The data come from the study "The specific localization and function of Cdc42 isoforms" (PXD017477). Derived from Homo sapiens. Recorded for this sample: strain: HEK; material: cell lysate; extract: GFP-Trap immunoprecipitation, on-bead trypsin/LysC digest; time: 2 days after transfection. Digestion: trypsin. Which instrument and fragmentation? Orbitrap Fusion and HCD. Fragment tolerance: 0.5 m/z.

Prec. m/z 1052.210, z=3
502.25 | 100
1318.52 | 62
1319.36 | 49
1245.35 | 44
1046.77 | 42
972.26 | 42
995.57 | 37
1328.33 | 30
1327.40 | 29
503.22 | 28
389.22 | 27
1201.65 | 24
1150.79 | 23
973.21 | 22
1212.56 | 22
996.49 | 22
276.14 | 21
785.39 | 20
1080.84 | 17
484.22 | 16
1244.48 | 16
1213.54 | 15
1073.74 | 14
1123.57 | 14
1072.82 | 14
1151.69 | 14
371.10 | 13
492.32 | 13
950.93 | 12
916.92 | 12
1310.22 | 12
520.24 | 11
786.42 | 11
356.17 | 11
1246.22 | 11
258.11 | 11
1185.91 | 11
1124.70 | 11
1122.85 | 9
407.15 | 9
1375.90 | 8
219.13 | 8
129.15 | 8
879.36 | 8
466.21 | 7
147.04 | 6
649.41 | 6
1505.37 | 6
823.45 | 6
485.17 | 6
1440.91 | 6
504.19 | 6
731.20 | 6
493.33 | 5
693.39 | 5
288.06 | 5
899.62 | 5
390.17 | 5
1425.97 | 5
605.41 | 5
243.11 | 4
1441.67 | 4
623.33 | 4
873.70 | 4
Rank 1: MSSTIFSTGGKDPLSANHSLKPLPSVPEEK (very high)
Chemical formula: C138H224N36O46S | Intensity explained: 64% | Bonds covered: 15 of 29 | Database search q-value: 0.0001 | Protein match: Serine/threonine-protein kinase PAK 2 (PAK2, Q13177)
Identified fragments:
| m/z | ion |
|---|---|
| 129.15 | y1-H2O |
| 147.04 | y1 |
| 219.13 | b2 |
| 258.11 | y2-H2O |
| 276.14 | y2 |
| 288.06 | b3-H2O |
| 389.22 | b4-H2O |
| 390.17 | b4-H2O M+1 |
| 407.15 | b4 |
| 484.22 | y4-H2O |
| 485.17 | y4-H2O M+1 |
| 492.32 | a5 |
| 502.25 | y4 |
| 503.22 | y4 M+1 |
| 520.24 | b5 |
| 649.41 | b6-H2O |
| 731.20 | y13++ |
| 785.39 | y7 |
| 786.42 | y7 M+1 |
| 823.45 | y15++ |
| 916.92 | b18++ or y26+++ |
| 950.93 | b19-H2O++ or y27+++ |
| 972.26 | y18++ |
| 995.57 | y9 |
| 996.49 | y9 M+1 |
| 1080.84 | b21++ |
| 1123.57 | y10 |
| 1124.70 | y10 M+1 |
| 1150.79 | y22++ |
| 1185.91 | b23++ |
| 1212.56 | b12 |
| 1213.54 | b12 M+1 |
| 1244.48 | y24++ |
| 1318.52 | y25++ |
| 1327.40 | b26++ |
| 1375.90 | b27++ |